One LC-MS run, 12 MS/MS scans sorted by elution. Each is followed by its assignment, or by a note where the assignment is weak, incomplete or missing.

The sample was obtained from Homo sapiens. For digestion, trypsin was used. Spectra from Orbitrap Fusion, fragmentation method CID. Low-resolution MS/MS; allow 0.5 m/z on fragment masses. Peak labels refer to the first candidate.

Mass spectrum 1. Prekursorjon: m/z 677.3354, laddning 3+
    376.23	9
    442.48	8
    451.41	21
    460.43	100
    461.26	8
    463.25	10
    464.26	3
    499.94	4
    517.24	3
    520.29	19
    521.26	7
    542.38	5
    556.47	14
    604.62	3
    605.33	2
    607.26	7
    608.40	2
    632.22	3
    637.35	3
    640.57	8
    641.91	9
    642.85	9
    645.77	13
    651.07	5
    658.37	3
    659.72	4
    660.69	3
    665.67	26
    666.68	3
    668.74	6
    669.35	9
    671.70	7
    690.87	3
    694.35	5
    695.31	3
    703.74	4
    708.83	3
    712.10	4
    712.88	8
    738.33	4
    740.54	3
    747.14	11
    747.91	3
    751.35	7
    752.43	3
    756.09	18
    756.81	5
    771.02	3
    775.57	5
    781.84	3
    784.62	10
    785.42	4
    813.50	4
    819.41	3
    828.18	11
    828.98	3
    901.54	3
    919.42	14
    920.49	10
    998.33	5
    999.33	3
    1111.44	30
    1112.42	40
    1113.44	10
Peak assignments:
376.23  y1+ +K(tmt)
463.25  y2+ +S
520.29  y3+ +G
607.26  y4+ +S
694.35  y5+ +S
751.35  y6+ +G
919.42  y8+ +PA
460.43  y8++
998.33  b9+
1111.44  b10+ +I
556.47  b10++
640.57  b12++ +PA
668.74  b13++ +G
756.09  b15++ +SS
784.62  b16++ +G
828.18  b17++ +S
901.54  y8-H2O+
464.26  y2+ M+1
521.26  y3+ M+1
608.40  y4+ M+1
695.31  y5+ M+1
752.43  y6+ M+1
920.49  y8+ M+1
999.33  b9+ M+1
Putative IDs:
1. LAHAC(cam)GSDWIPAGSSGSK(tmt) (prob. 99%)

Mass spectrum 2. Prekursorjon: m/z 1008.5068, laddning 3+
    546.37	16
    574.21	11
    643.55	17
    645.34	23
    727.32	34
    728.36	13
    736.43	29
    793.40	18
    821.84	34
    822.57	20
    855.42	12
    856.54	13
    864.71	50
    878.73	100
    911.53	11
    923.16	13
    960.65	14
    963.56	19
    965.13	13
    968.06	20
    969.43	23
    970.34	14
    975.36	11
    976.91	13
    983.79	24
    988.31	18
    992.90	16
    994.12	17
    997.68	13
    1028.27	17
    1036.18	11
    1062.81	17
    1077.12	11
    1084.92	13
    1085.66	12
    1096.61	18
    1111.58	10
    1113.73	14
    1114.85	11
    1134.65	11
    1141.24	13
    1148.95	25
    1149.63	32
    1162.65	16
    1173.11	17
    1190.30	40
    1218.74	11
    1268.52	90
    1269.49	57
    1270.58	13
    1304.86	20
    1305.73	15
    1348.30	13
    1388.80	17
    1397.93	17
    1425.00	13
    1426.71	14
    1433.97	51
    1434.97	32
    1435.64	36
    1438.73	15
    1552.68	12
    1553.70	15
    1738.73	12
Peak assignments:
727.32  y7+
855.42  y9+ +GA
969.43  y10+ +N
1268.52  y13+ +P(ox)GE
1438.73  y15+ +GL
1552.68  y16+ +N
1738.73  y18+ +GE
1190.30  y22++
1304.86  y25++ +TGA
574.21  b4+
645.34  b5+ +A
643.55  b9++
736.43  b11++ +GE
793.40  b12++ +N
821.84  b13++ +G
878.73  b14++ +L
963.56  b16++ +P(ox)G
1028.27  b17++ +E
1084.92  b18++ +N
1113.73  b19++ +G
1148.95  b20++ +A
1348.30  b24++
728.36  y7+ M+1
970.34  y10+ M+1
1269.49  y13+ M+1
1553.70  y16+ M+1
Putative IDs:
1. (tmt)-GETGAP(ox)GLK(tmt)GENGLP(ox)GENGAP(ox)GPMGPR (prob. 30%)
2. another sequence or form (prob. 70%)

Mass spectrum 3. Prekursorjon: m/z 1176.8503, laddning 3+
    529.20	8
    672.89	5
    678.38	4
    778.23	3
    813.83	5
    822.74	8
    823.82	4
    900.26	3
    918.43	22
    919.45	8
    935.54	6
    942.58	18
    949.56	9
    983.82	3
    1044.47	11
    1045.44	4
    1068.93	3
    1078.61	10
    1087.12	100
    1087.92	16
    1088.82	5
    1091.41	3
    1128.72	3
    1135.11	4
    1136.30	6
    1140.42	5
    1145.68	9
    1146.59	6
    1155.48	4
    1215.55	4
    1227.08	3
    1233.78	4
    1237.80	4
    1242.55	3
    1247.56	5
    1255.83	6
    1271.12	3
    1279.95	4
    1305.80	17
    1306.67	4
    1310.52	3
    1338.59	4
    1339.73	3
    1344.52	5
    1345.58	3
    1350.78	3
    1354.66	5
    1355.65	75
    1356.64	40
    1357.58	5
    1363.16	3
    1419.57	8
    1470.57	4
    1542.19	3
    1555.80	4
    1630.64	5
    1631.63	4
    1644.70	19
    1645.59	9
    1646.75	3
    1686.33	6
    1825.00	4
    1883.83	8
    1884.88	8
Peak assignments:
1044.47  y6+
1145.68  y7+ +T
1355.65  y9+ +PL
678.38  y9++
1470.57  y10+ +D
1630.64  y11+ +C(cam)
1883.83  y14+ +PGV
942.58  y14++
1305.80  y21++
1363.16  y22++ +D
918.43  b5+
1215.55  b7+ +C(cam)H
1344.52  b8+ +E
672.89  b8++
1644.70  b12+
949.56  b15++ +PGV
1087.12  b17++ +C(cam)D
1242.55  b20++ +PLT
1271.12  b21++ +G
529.20  b2-NH3+
822.74  b12++ or b20-H2O+++
919.45  b5+ M+1
1045.44  y6+ M+1
1146.59  y7+ M+1
1345.58  b8+ M+1
1356.64  y9+ M+1
1631.63  y11+ M+1
1645.59  b12+ M+1
1884.88  y14+ M+1
Putative IDs:
1. (tmt)-C(cam)RPC(cam)DC(cam)HEAGTAPGVC(cam)DPLTGQC(cam)YC(cam)K(tmt) picked at isotope +1 (prob. 98%)

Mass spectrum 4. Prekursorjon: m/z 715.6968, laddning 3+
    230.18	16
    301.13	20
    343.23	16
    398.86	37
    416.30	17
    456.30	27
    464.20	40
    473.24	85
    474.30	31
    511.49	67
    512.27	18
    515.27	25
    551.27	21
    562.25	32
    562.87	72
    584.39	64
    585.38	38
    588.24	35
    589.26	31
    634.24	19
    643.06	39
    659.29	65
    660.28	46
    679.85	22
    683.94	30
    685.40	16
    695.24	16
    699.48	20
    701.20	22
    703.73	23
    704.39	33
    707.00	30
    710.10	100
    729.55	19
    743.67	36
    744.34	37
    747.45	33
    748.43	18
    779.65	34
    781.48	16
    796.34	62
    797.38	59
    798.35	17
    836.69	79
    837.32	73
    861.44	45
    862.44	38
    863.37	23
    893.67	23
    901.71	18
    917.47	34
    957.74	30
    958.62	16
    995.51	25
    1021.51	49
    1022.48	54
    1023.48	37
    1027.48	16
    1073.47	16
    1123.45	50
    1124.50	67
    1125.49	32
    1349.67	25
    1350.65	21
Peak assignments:
473.24  y4+
588.24  y5+ +D
659.29  y6+ +A
796.34  y7+ +H
398.86  y7++
1123.45  y10+ +PTE
562.25  y10++
781.48  y13++ +YN(deam)C(cam)
901.71  y15++ +LQ
343.23  b1+ +(tmt)-L
456.30  b2+ +L
584.39  b3+ +Q
747.45  b4+ +Y
1022.48  b6+ +N(deam)C(cam)
1349.67  b9+ +PTE
744.34  b10++ +H
779.65  b11++ +A
837.32  b12++ +D
893.67  b13++ +L
957.74  b14++ +Q
474.30  y4+ M+1
748.43  b4+ M+1
1023.48  b6+ M+1
1350.65  b9+ M+1
Putative IDs:
1. (tmt)-LLQYN(deam)C(cam)PTEHADLQGR (prob. 20%)
2. (tmt)-LLQYNC(cam)PTEHADLQGR picked at isotope +1 (prob. 20%)
3. (tmt)-LLQ(deam)YNC(cam)PTEHADLQGR (prob. 10%)
4. (tmt)-LLQYNC(cam)PTEHADLQ(deam)GR (prob. 5%)
5. another sequence or form (prob. 45%)

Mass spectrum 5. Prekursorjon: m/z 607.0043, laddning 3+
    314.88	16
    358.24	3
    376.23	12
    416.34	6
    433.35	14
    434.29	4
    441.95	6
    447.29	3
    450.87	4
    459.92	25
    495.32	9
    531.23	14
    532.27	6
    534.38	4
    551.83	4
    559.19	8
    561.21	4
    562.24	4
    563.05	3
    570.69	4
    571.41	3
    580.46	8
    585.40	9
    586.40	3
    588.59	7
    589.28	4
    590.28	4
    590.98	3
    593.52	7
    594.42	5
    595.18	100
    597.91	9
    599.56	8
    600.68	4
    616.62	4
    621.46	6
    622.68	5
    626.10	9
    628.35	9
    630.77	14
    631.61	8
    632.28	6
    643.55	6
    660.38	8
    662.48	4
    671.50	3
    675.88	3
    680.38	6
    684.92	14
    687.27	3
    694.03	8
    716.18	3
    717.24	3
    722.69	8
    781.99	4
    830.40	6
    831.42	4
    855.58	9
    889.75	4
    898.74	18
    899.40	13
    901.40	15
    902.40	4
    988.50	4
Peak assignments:
376.23  y1+ +K(tmt)
433.35  y2+ +G
621.46  y4+ +ST
551.83  y9++
580.46  y10++ +G
630.77  y11++ +T
680.38  y12++ +V
559.19  b6+
660.38  b7+ +T
830.40  b9+ +GL
901.40  b10+ +A
988.50  b11+ +S
722.69  b16++
684.92  b15-H2O++
531.23  a6+
459.92  y7++ or b5+
434.29  y2+ M+1
902.40  b10+ M+1
Putative IDs:
1. TADTAVTGLASPLSTGK(tmt) (prob. 99%)

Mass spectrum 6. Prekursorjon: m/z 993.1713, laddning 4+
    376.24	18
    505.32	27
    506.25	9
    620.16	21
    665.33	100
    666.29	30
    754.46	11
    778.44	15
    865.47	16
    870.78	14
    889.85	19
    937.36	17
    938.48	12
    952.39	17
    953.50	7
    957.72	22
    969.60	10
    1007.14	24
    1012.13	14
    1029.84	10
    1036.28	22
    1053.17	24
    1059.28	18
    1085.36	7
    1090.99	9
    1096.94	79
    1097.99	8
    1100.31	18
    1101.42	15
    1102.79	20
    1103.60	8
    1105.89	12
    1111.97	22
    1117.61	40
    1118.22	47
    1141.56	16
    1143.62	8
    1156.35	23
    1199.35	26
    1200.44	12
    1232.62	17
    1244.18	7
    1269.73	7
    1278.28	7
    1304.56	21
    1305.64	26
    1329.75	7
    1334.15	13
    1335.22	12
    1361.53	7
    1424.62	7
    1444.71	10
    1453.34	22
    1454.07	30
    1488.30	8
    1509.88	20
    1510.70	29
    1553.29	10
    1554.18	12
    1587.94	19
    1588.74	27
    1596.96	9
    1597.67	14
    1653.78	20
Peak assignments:
376.24  y1+ +K(tmt)
505.32  y2+ +E
665.33  y3+ +C(cam)
778.44  y4+ +L
865.47  y5+ +S
952.39  y6+ +S
957.72  y24+++
1012.13  y25+++ +Y
1085.36  y27+++ +GY
1117.61  y28+++ +P
1141.56  y29+++ +A
620.16  b5+
937.36  b8+ +PGY
1100.31  b9+ +Y
1304.56  b11+ +GF
1361.53  b12+ +G
1453.34  b26++
1509.88  b27++ +L
1553.29  b28++ +S
1596.96  b29++ +S
506.25  y2+ M+1
666.29  y3+ M+1
938.48  b8+ M+1
953.50  y6+ M+1
1101.42  b9+ M+1
Putative IDs:
1. C(cam)DLC(cam)APGYYGFGPTGC(cam)QAC(cam)QC(cam)SHEGALSSLC(cam)EK(tmt) (prob. 99%)

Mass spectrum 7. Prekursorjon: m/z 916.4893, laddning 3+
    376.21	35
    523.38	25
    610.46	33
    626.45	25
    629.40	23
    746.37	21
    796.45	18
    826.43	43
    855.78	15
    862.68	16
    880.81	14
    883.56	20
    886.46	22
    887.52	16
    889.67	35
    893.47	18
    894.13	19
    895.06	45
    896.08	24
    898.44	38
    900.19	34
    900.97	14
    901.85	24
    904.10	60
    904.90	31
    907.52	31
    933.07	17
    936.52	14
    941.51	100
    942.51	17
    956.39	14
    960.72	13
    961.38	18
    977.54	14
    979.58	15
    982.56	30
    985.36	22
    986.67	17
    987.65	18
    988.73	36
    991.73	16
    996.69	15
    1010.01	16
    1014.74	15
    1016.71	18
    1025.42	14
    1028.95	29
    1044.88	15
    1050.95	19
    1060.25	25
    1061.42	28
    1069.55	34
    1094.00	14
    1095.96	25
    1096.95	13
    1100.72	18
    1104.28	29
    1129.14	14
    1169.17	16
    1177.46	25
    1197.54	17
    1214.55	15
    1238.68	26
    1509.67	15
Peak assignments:
376.21  y1+ +K(tmt)
523.38  y2+ +F
610.46  y3+ +S
796.45  y5+ +DA
982.56  y7+ +GQ(deam)
1238.68  y9+ +QQ
855.78  y14++
904.10  y15++ +P
961.38  y16++ +D
626.45  b4+
826.43  b6+ +SI
941.51  b7+ +D
883.56  b15++
1069.55  b19++
907.52  y6-H2O+
895.06  y15-H2O++
1104.28  b20-H2O++
942.51  b7+ M+1
Putative IDs:
1. (tmt)-SPVISIDPPSSTVQQGQ(deam)DASFK(tmt) (prob. 80%)
2. another sequence or form (prob. 20%)

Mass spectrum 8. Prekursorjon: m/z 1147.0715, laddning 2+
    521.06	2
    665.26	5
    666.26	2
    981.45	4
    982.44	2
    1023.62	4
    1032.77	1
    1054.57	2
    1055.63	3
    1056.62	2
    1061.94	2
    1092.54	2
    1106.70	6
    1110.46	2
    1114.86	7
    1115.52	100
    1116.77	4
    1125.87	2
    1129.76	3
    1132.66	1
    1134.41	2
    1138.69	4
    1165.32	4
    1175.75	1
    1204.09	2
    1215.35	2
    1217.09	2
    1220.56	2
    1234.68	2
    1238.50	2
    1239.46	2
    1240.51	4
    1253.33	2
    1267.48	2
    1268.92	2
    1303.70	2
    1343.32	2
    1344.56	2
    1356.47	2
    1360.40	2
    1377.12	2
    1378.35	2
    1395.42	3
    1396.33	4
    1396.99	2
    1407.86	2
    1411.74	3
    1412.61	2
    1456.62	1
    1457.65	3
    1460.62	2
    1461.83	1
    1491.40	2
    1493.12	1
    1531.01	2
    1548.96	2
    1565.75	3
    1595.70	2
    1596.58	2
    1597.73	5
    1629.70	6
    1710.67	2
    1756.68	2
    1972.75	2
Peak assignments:
1239.46  y10+
1411.74  y12+ +GD
1596.58  y14+ +GQ
1092.54  y9-H2O+
1412.61  y12+ M+1
Putative IDs:
1. (tmt)-LLQLGQGDELC(cam)GQ(deam)EEAFR (prob. 40%)
2. (tmt)-LLQ(deam)LGQGDELC(cam)GQEEAFR (prob. 5%)
3. another sequence or form (prob. 55%)

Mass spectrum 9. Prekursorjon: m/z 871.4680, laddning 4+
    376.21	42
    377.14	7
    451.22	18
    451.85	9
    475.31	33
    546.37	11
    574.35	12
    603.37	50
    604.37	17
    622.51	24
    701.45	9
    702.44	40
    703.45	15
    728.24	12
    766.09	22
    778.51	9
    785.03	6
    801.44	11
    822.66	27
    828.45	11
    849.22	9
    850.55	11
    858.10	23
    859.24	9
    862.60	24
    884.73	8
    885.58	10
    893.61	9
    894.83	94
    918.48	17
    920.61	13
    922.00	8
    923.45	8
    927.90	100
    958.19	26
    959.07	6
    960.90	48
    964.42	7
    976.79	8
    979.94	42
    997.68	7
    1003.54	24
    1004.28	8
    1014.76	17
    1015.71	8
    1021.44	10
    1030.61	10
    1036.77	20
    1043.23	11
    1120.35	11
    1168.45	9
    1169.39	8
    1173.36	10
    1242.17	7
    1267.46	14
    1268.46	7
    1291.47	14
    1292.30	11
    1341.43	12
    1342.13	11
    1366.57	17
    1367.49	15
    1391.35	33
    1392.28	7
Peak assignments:
376.21  y1+ +K(tmt)
475.31  y2+ +V
546.37  y3+ +A
603.37  y4+ +G
702.44  y5+ +V
801.44  y6+ +V
976.79  y17++
1120.35  y20++ +SAE
1291.47  y24++
451.22  b6++
622.51  b10++
701.45  b12++ +SA
766.09  b13++ +E
858.10  b15++ +LA
893.61  b16++ +A
958.19  b17++ +E
1014.76  b18++ +L
1043.23  b19++ +G
1173.36  b21++ +ME
1341.43  b24++ +HQA
894.83  b24+++
960.90  b26+++ +VV
979.94  b27+++ +G
884.73  y15++ or b16-H2O++
377.14  y1+ M+1
604.37  y4+ M+1
703.45  y5+ M+1
Putative IDs:
1. (tmt)-RLEASDGGLDSAELAAELGMEHQAVVGAVK(tmt) picked at isotope +1 (prob. 45%)
2. (tmt)-RLEASDGGLDSAELAAELGMEHQ(deam)AVVGAVK(tmt) (prob. 30%)
3. another sequence or form (prob. 25%)

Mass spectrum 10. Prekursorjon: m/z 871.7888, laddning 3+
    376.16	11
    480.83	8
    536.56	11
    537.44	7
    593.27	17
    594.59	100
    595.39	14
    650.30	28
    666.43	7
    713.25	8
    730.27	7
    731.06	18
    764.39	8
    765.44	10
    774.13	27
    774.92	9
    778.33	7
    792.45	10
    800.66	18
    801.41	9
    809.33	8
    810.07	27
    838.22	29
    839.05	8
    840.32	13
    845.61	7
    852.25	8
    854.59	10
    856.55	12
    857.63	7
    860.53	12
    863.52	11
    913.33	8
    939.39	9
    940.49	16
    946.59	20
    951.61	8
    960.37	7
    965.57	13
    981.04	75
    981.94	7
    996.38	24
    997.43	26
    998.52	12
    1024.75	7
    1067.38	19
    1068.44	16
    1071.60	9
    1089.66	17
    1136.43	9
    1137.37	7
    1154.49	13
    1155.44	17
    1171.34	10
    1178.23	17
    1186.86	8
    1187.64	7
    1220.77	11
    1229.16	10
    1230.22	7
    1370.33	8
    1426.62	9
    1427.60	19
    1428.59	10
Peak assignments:
713.25  y5+
939.39  y7+ +PE
996.38  y8+ +G
1067.38  y9+ +A
1154.49  y10+ +S
1426.62  y13+ +GSQ
594.59  b8++
666.43  b10++ +GS
730.27  b11++ +Q
774.13  b12++ +S
809.33  b13++ +A
838.22  b14++ +G
1024.75  b17++ +PEF
1068.44  y9+ M+1
Putative IDs:
1. (tmt)-RDVVFLIDGSQSAGPEFQ(deam)YVR (prob. 85%)
2. another sequence or form (prob. 15%)

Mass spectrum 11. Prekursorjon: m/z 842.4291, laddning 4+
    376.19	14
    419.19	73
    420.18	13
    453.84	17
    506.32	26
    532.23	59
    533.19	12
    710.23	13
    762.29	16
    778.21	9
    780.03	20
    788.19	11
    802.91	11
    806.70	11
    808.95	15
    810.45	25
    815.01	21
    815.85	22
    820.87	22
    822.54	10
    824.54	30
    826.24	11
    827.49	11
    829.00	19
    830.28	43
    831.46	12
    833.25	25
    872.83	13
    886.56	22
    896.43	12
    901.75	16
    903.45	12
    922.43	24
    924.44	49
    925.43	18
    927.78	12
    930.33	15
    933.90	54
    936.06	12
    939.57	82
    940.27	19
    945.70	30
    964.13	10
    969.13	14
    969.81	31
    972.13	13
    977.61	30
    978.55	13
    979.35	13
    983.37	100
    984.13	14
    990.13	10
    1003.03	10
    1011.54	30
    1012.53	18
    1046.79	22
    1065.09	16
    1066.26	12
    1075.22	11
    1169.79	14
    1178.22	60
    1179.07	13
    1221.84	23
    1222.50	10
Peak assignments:
419.19  y3+ +PFR
532.23  y4+ +I
922.43  y16++
979.35  y17++ +N
1178.22  y21++
1221.84  y22++ +S
710.23  b5+
924.44  b7+ +TL
1011.54  b8+ +S
1222.50  b10+ +PN
933.90  b16++
990.13  b17++ +I
1046.79  b18++ +I
420.18  y3+ M+1
533.19  y4+ M+1
925.43  b7+ M+1
1012.53  b8+ M+1
Putative IDs:
1. (tmt)-PGPTQTLSPNGENNNDIIQDNNGTIIPFR picked at isotope +1 (prob. 55%)
2. (tmt)-PGPTQTLSPN(deam)GENNNDIIQDNNGTIIPFR (prob. 25%)
3. (tmt)-PGPTQTLSPNGEN(deam)NNDIIQDNNGTIIPFR (prob. 5%)
4. another sequence or form (prob. 15%)

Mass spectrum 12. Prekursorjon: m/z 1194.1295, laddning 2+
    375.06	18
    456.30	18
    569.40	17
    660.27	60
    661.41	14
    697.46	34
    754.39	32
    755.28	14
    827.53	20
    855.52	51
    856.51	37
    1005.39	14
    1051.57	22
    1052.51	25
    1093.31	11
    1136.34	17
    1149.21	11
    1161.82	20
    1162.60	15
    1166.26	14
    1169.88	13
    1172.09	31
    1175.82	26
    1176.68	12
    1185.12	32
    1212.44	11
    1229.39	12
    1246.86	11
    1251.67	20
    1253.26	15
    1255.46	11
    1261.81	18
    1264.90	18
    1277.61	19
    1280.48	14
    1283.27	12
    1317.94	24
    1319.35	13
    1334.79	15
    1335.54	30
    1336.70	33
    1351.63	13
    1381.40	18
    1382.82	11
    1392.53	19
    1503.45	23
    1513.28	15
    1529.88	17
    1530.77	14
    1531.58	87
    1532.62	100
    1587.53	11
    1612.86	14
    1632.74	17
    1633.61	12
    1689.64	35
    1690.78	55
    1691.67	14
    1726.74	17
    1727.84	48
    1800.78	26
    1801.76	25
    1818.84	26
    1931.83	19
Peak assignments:
375.06  y3+ +AER
660.27  y6+ +AVD
1005.39  y9+ +TED
1136.34  y10+ +M
1336.70  y12+ +AQ(deam)
1532.62  y14+ +PV
1690.78  y16+ +GT
1818.84  y17+ +Q
1931.83  y18+ +L
456.30  b2+ +(tmt)-IL
569.40  b3+ +L
697.46  b4+ +Q
754.39  b5+ +G
855.52  b6+ +T
1051.57  b8+ +PV
1251.67  b10+ +AQ(deam)
1382.82  b11+ +M
1612.86  b13+ +TE
1727.84  b14+ +D
1800.78  y17-H2O+
827.53  a6+
1185.12  prec-H2O++
661.41  y6+ M+1
755.28  b5+ M+1
1691.67  y16+ M+1
Putative IDs:
1. (tmt)-ILLQGTPVAQ(deam)MTEDAVDAER (prob. 60%)
2. another sequence or form (prob. 40%)